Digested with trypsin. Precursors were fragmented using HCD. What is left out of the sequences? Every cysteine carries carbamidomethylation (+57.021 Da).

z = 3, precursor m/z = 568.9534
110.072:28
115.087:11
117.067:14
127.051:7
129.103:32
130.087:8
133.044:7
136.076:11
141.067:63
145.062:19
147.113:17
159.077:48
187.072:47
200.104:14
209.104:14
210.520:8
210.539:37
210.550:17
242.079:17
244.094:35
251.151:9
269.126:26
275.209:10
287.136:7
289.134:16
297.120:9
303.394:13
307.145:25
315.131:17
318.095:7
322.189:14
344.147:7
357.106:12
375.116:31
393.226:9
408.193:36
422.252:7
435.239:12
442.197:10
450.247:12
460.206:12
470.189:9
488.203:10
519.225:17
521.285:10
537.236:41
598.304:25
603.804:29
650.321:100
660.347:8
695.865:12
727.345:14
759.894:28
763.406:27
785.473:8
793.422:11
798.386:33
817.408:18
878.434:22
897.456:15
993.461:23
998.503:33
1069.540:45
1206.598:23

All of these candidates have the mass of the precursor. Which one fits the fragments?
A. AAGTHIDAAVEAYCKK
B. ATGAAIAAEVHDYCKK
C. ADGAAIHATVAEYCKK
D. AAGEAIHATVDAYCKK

C. Matched b and y ions stand at 8 for A, 5 for B, 18 for C and 7 for D.

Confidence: secure
Assigned peaks: immonium H at 110.072, y1-H2O at 129.103, y1-NH3 at 130.087, immonium C(cam) at 133.044, immonium Y at 136.076, y1 at 147.113, a2 at 159.077, b2 at 187.072, int. GAA at 200.104, b3 at 244.094, y2 at 275.209, a4 at 287.136, b4-H2O at 297.120, b4 at 315.131, int. AIH at 322.189, int. AAIH at 393.226, y3 at 435.239, y4 at 598.304, y10++ at 603.804, y11++ at 660.347, y12++ at 695.865, y5 at 727.345, y14++ at 759.894, y6 at 798.386, y15++ at 817.408, y7 at 897.456, y8 at 998.503, y9 at 1069.540, y10 at 1206.598